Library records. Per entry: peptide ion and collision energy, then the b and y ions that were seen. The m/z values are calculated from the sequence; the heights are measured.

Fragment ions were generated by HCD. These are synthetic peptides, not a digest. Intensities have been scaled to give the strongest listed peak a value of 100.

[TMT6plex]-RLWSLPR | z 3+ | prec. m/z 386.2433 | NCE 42
(136.589, 4)[y2++] (175.119, 100)[y1+] (193.132, 1)[y3++] (193.639, 53)[b1++]
(250.181, 7)[b2++] (272.172, 96)[y2+] (343.221, 10)[b3++] (385.256, 23)[y3+]
(386.737, 40)[b4++] (443.279, 5)[b5++] (472.288, 82)[y4+] (499.355, 4)[b2+]
(658.367, 21)[y5+] (685.435, 3)[b3+] (771.451, 10)[y6+] (772.467, 11)[b4+]

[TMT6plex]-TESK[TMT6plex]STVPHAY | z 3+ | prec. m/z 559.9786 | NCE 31
(182.081, 3)[y1+] (253.118, 3)[y2+] (390.177, 3)[y3+] (452.779, 2)[b4++]
(487.230, 8)[y4+] (496.295, 2)[b5++] (546.819, 28)[b6++] (596.353, 100)[b7++]
(644.879, 4)[b8++] (713.409, 7)[b9++]

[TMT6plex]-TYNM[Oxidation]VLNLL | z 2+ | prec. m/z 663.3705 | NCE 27
(245.186, 33)[y2+] (359.229, 12)[y3+] (472.313, 5)[y4+] (494.281, 2)[b2+]
(608.324, 16)[b3+] (755.360, 58)[b4+] (854.428, 100)[b5+] (967.512, 56)[b6+]
(1081.555, 58)[b7+] (1194.639, 2)[b8+]

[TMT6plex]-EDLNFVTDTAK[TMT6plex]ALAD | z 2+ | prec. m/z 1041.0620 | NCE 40
(359.213, 25)[b1+] (474.240, 100)[b2+] (587.324, 21)[b3+] (701.367, 53)[b4+]
(746.461, 13)[y5+] (817.498, 10)[y6+] (846.964, 23)[b11++] (848.435, 34)[b5+]
(882.483, 11)[b12++] (918.546, 10)[y7+] (939.025, 4)[b13++] (947.504, 15)[b6+]
(1033.573, 3)[y8+] (1048.551, 4)[b7+] (1134.620, 6)[y9+] (1163.578, 15)[b8+]
(1233.689, 2)[y10+] (1264.626, 4)[b9+] (1335.663, 4)[b10+]

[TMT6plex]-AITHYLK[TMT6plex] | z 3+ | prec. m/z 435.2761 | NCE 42
(301.207, 70)[b1+] (326.703, 10)[b4++] (376.276, 81)[y1+] (395.245, 2)[y4++]
(414.291, 86)[b2+] (489.360, 70)[y2+] (515.339, 100)[b3+] (652.423, 32)[y3+]